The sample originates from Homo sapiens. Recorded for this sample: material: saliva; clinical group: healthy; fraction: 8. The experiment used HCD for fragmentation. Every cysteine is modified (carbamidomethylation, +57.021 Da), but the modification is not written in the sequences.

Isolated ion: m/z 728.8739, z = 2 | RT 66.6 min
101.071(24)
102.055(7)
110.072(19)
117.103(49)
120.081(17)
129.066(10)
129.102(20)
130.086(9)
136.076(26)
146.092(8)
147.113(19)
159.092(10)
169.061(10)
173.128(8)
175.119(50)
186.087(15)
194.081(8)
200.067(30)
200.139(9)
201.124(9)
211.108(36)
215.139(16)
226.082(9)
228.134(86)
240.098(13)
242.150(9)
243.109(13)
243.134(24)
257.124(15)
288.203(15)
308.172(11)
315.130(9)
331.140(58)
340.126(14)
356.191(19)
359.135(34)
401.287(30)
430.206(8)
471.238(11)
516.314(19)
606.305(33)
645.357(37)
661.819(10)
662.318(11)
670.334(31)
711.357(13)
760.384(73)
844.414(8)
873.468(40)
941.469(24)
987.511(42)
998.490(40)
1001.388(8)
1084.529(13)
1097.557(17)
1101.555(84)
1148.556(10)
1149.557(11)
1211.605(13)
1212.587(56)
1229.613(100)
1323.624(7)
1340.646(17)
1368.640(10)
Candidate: VQQNNLDEDLIR
Match probability: 99%
Not ruled out: none
Molecular formula: C60H101N19O23 | Theoretical neutral mass: 1455.7318 Da | Intensity explained: 57% | Observed mass: 1455.733 Da
Ion assignments:
mz,ion
175.119,y1+
288.203,y2+
401.287,y3+
516.314,y4+
645.357,y5+
760.384,y6+
873.468,y7+
987.511,y8+
1101.555,y9+
1229.613,y10+
228.134,b2+
356.191,b3+
1084.529,y9-NH3+
1211.605,y10-H2O+
1212.587,y10-NH3+
606.305,y10-H2O++
1340.646,y11-NH3+
670.334,y11-H2O++
211.108,b2-NH3+
200.139,a2+
243.109,internal-QN
257.124,internal-QQ
101.071,imm. Q
102.055,imm. E